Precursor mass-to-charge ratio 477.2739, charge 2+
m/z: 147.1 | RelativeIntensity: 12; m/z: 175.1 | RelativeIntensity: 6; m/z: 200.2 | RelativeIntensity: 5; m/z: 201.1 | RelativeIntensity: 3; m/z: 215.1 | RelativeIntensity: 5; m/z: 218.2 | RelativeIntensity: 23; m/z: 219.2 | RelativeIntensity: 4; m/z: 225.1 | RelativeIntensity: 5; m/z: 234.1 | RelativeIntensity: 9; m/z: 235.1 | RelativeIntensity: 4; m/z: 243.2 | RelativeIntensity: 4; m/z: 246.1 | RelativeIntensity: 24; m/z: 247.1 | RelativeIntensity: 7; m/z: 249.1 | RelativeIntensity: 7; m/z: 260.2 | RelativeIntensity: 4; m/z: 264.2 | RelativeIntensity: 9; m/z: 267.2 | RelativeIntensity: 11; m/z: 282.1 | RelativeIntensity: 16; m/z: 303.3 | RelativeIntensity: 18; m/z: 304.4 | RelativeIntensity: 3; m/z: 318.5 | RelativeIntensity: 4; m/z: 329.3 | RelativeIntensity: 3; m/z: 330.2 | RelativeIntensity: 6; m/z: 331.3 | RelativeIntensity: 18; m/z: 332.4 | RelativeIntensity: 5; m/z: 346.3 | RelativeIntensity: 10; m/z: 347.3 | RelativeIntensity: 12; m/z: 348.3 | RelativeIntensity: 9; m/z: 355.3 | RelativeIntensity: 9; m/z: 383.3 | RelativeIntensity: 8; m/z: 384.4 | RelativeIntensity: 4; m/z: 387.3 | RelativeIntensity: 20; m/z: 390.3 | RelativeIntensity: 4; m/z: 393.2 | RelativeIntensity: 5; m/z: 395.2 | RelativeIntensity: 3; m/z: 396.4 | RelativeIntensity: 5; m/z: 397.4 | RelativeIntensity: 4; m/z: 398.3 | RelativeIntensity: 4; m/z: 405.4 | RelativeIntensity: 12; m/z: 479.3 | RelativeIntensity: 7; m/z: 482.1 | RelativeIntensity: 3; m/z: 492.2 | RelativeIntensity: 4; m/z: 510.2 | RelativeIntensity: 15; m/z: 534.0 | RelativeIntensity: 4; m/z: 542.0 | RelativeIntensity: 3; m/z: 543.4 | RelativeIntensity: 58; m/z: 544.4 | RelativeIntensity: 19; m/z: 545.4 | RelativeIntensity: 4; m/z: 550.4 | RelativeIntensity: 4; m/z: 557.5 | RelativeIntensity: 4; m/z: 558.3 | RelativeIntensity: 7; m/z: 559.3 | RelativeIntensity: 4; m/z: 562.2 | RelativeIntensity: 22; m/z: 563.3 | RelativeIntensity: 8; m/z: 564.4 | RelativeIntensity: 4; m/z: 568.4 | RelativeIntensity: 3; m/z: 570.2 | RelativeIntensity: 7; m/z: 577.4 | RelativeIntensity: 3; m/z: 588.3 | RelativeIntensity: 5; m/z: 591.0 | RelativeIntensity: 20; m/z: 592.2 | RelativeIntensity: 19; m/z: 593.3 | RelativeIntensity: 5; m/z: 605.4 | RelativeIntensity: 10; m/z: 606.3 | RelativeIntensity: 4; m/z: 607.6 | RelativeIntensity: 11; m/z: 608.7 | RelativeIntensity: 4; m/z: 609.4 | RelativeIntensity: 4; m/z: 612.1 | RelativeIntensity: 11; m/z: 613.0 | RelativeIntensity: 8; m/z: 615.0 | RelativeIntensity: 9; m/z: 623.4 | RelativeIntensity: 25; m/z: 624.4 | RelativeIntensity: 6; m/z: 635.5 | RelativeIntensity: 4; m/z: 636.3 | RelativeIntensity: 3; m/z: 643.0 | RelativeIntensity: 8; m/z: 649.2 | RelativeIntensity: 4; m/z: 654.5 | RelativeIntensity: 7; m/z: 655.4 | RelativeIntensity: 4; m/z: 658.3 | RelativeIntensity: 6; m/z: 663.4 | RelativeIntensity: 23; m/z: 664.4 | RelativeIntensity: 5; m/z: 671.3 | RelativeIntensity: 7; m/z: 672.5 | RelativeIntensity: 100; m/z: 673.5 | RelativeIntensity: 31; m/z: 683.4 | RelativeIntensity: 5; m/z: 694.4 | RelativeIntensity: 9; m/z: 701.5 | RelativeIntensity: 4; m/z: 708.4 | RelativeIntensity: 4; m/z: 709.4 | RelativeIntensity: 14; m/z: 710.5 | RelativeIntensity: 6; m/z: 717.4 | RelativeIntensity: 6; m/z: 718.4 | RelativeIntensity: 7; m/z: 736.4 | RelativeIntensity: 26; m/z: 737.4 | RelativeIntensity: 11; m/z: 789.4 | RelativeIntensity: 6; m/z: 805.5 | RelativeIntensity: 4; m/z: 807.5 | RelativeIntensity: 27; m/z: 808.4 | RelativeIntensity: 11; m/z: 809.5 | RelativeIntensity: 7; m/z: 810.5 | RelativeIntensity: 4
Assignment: GSHEVLLAK
Chance of being right: 99%
Mods: none | Chemical formula: C42H72N12O13 | Error: -1.0 ppm | Explained intensity: 45% | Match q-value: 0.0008 | Precursor neutral mass: 952.533 Da | Residues whose order the peaks leave open: G1-S2
Assigned peaks: {"y1": 147.1, "y2": 218.2, "y3": 331.3, "y5": 543.4, "y6": 672.5, "y7 2+": 405.4, "b3": 282.1, "b5": 510.2, "b6": 623.4, "b7": 736.4, "b8": 807.5, "y2-H2O": 200.2, "b3-H2O": 264.2, "b4-H2O": 393.2, "b5-H2O": 492.2, "b7-H2O": 718.4, "b8-H2O": 789.4, "y5 13C": 544.4, "b6 13C": 624.4, "y6 13C": 673.5, "b7 13C": 737.4, "b8 13C": 808.4}

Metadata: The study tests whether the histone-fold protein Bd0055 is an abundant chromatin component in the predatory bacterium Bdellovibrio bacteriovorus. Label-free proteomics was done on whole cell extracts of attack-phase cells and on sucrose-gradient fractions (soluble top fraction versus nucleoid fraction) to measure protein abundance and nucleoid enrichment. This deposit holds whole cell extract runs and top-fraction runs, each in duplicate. Experimental condition: organism: Bdellovibrio bacteriovorus; material: cells; extract: sucrose gradient top fraction (soluble cytosolic proteins); method: LTQ Orbitrap Velos, CID, 120 min stepped gradient. Digestion was done with trypsin. Fragmentation = CID. Fragment masses are of low resolution, good to about 0.5 m/z.